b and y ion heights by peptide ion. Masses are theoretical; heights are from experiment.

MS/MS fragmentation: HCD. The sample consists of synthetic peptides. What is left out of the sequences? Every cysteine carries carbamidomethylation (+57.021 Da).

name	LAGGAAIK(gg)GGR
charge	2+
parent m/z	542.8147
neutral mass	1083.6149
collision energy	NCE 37
#mz	Intensity	Ion
175.119	90	y1
185.128	250	b2
232.140	40	y2
242.150	40	b3
289.162	260	y3
299.171	30	b4
322.696	60	y5++
358.214	50	y6++
370.208	50	b5
393.733	50	y7++
422.243	40	y8++
531.300	420	y4
644.384	370	y5
715.421	430	y6
786.458	160	y7
843.480	170	y8
900.501	999	y9
971.538	330	y10

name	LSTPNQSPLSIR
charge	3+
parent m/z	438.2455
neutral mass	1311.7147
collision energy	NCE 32
#mz	Intensity	Ion
175.119	160	y1
201.123	80	b2
288.203	30	y2
293.190	180	y5++
375.235	90	y3
488.319	160	y4
506.283	40	y9++
513.267	40	b5
585.372	999	y5
641.325	30	b6
672.404	150	y6
800.462	30	y7
914.505	30	y8
1011.558	20	y9

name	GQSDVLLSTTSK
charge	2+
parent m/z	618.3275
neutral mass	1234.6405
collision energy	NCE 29
#mz	Intensity	Ion
147.113	20	y1
186.087	619	b2
234.145	70	y2
273.119	120	b3
335.193	90	y3
388.146	80	b4
436.240	140	y4
487.215	90	b5
523.272	490	y5
600.299	70	b6
636.356	519	y6
713.383	30	b7
749.440	729	y7
800.415	10	b8
848.509	230	y8
963.536	280	y9
1050.568	999	y10

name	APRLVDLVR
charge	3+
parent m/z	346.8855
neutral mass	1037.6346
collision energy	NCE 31
#mz	Intensity	Ion
169.097	30	b2
175.119	729	y1
274.187	290	y2
325.198	120	b3
326.692	20	b6++
357.729	40	y6++
387.271	410	y3
435.780	100	y7++
484.306	999	y8++
502.298	480	y4
537.351	30	b5
601.367	50	y5
652.378	120	b6
714.451	70	y6

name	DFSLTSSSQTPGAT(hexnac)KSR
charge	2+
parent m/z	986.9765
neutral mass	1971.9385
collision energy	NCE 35
#mz	Intensity	Ion
175.119	170	y1
262.151	230	y2
263.103	759	b2
350.135	849	b3
390.246	160	y3
463.219	70	b4
564.266	180	b5
694.373	60	y4
919.484	999	y7
1020.532	350	y8
1148.591	150	y9
1235.623	400	y10
1322.655	320	y11
1409.687	400	y12
1510.734	290	y13

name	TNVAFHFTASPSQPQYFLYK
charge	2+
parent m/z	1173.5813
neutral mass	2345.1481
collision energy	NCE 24
#mz	Intensity	Ion
310.176	20	y2
423.260	10	y3
570.329	10	y4
670.331	30	b6
817.399	30	b7
907.449	40	y15++
918.447	20	b8
958.503	50	y7
962.455	20	b17++
980.983	10	y16++
989.484	20	b9
1076.516	40	b10
1173.569	999	b11
1270.647	50	y10
1357.679	30	y11
1388.659	40	b13
1428.716	20	y12
1529.763	30	y13
1676.832	30	y14
1813.891	10	y15

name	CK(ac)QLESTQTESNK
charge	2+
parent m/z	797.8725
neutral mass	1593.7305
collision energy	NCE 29
#mz	Intensity	Ion
147.113	70	y1
261.156	120	y2
331.143	999	b2
348.188	310	y3
459.202	959	b3
477.230	180	y4
572.286	320	b4
578.278	280	y5
701.329	190	b5
706.337	160	y6
717.857	110	y12++
807.384	270	y7
894.416	789	y8
1023.459	869	y9
1118.515	40	b9
1136.543	869	y10
1247.557	360	b10
1264.602	919	y11

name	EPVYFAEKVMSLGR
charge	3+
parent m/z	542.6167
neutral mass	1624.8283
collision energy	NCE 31
#mz	Intensity	Ion
175.119	40	y1
232.140	60	y2
282.152	20	y5++
345.224	60	y3
395.734	160	y7++
432.257	400	y4
460.255	90	y8++
495.774	519	y9++
563.297	559	y5
569.308	999	y10++
650.840	699	y11++
662.365	360	y6
700.374	260	y12++
748.900	10	y13++
790.460	140	y7
919.503	70	y8
990.540	70	y9
1137.609	20	y10